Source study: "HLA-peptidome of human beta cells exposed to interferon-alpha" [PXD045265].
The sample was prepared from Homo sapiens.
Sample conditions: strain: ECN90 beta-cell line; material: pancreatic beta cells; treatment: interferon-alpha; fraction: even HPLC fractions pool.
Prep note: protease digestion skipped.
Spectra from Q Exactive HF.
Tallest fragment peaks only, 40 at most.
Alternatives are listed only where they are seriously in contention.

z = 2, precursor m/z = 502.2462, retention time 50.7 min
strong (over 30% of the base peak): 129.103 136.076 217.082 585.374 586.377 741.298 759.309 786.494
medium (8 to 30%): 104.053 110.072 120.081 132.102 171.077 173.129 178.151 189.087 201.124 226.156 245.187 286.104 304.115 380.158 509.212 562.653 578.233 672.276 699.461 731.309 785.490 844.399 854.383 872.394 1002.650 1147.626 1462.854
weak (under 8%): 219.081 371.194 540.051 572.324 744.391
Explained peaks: 132.102 y1 | 245.187 y2 | 509.212 b5 | 672.276 b6 | 759.309 b7 | 380.158 b7++ | 872.394 b8 | 741.298 b7-H2O | 854.383 b8-H2O | 731.309 a7 | 844.399 a8 | 110.072 imm(H) | 136.076 imm(Y)
Match: GEHGQYSLL
Confidence: secure
Runners-up: none found
Elemental formula: C44H66N12O15 | Theoretical neutral mass: 1002.4771 Da | Explained intensity: 31% | Protein: Zinc finger protein 639 (ZNF639, Q9UID6) | Taxon: Homo sapiens | Order taken from the database: G1-Q5